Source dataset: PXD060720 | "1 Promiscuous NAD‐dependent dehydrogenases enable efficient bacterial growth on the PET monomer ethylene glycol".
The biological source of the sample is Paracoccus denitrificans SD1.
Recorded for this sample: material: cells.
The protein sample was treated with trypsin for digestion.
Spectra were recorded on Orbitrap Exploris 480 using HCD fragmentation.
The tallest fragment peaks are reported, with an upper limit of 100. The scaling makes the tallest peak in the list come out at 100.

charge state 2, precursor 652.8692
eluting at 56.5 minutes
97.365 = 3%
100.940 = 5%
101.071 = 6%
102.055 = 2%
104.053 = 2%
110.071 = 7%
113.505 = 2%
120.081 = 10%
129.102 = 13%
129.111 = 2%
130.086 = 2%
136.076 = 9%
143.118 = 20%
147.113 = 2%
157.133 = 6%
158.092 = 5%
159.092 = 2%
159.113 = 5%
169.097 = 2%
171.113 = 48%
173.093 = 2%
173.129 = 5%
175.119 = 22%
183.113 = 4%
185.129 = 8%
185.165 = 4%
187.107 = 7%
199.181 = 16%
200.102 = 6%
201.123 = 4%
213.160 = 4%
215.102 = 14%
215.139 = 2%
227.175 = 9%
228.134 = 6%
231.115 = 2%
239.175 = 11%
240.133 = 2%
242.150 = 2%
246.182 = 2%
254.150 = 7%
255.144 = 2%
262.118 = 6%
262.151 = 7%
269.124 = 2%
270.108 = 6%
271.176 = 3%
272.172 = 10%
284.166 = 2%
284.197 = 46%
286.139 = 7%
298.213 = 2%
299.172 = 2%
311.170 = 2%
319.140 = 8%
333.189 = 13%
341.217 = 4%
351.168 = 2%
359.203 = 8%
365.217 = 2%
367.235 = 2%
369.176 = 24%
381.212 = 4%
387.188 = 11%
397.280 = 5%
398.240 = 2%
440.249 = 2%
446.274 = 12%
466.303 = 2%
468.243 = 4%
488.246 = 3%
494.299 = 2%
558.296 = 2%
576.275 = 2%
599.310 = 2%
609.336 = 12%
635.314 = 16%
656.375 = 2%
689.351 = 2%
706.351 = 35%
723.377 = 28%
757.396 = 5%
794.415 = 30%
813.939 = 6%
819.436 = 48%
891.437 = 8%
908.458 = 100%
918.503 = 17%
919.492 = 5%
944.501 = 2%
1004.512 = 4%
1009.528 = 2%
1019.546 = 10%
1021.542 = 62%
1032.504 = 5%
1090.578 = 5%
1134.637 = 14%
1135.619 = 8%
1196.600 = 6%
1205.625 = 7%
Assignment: VAILNANYIASR
Probability: 99%
Molecular formula: C58H97N17O17; Calculated monoisotopic mass: 1303.7248 Da; Explained intensity: 57%; Protein match: Glycine dehydrogenase (decarboxylating) (gcvP, A1B4J2); Neutral mass: 1303.724 Da
Assignments: {"y1": 175.119, "y2": 262.151, "y3": 333.189, "y4": 446.274, "y5": 609.336, "y6": 723.377, "y7": 794.415, "y8": 908.458, "y9": 1021.542, "y10": 1134.637, "b2": 171.113, "b3": 284.197, "b4": 397.280, "y1-NH3": 158.092, "y6-NH3": 706.351, "y8-NH3": 891.437, "y9-NH3": 1004.512, "b5-NH3": 494.299, "a2": 143.118, "internal AI-CO": 157.133, "internal AI": 185.129, "internal IL-CO": 199.181, "internal IL": 227.175, "internal LN": 228.134, "internal AIL": 298.213, "internal LNA": 299.172, "internal ILN": 341.217, "Y immonium": 136.076}